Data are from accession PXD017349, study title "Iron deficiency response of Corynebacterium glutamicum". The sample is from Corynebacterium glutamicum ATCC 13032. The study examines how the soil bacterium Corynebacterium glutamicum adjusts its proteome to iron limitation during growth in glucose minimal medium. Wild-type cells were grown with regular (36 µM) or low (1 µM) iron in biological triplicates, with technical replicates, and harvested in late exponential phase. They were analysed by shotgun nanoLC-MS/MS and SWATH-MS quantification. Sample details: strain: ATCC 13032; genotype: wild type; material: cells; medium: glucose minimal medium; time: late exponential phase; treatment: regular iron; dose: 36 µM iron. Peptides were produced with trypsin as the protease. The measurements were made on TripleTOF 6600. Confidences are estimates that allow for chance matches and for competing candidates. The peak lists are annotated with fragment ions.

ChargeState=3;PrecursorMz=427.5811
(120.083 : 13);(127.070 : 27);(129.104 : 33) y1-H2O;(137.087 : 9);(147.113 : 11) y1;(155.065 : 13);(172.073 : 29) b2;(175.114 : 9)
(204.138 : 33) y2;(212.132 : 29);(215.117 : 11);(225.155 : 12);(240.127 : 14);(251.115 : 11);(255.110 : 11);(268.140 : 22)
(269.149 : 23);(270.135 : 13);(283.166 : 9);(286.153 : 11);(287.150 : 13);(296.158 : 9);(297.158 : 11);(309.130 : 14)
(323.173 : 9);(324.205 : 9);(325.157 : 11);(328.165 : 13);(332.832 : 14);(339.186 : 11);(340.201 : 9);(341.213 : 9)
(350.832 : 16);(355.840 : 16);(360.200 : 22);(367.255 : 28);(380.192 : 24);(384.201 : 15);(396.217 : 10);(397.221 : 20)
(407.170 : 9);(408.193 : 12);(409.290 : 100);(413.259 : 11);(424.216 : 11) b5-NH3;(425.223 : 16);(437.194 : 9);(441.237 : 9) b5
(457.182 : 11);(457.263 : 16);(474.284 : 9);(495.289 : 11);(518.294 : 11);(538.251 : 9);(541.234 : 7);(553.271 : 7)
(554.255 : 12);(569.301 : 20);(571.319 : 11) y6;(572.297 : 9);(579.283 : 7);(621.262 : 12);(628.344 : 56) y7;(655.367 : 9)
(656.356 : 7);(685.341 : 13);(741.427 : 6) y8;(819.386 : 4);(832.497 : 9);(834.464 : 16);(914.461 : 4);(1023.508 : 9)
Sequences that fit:
1) NGIVGVIGPNGVGK [high]
Modified residues: none
Formula: C56H97N17O17
Theoretical neutral mass: 1279.7248 Da
Precursor error: -2.6 ppm
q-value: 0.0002
Protein match: Energy-dependent translational throttle protein EttA (ettA, Q8NMW0)
Residues: 347-360
Organism: Corynebacterium glutamicum